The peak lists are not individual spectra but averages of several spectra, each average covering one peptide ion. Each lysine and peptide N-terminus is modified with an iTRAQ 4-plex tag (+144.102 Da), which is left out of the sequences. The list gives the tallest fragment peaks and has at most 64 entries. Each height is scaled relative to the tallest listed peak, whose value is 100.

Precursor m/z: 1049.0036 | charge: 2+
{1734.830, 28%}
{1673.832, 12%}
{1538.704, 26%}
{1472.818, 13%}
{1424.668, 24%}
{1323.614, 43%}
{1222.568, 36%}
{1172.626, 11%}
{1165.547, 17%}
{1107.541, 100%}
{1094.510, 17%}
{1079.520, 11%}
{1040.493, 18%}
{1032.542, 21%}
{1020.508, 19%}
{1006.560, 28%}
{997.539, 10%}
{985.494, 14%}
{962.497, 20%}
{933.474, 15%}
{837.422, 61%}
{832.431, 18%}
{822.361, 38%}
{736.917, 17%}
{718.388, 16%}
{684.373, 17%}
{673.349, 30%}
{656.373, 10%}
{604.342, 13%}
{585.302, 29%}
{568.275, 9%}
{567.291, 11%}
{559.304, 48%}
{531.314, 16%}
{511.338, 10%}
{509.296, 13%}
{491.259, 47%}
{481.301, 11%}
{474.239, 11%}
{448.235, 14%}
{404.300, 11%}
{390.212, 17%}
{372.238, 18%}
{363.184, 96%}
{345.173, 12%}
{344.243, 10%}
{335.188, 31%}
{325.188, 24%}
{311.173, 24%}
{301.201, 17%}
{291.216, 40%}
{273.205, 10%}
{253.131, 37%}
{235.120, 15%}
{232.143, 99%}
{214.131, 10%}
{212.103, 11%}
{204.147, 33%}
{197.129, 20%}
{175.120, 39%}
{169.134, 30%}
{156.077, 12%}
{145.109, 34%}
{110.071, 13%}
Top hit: SMPVNTTDSSTNNITTNR
Estimated confidence: 99%
Molecular formula: C80[13C]3H141N26[15N]O34S
Assignments: 175.120: y1 +R | 390.212: y3 +TN | 491.259: y4 +T | 604.342: y5 +I | 718.388: y6 +N | 832.431: y7 +N | 933.474: y8 +T | 1020.508: y9 +S | 1107.541: y10 +S | 1222.568: y11 +D | 1323.614: y12 +T | 1424.668: y13 +T | 1538.704: y14 +N | 1734.830: y16 +PV | 232.143: b1 +S | 363.184: b2 +M | 559.304: b4 +PV | 673.349: b5 +N | 345.173: b2-18 | 204.147: a1 | 335.188: a2 | 531.314: a4 | 1040.493: p-17^2 | 169.134: int PV-28 | 197.129: int PV | 311.173: int PVN | 145.109: whole tag

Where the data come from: Taxon: Plasmodium falciparum. Fragmentation was carried out by HCD.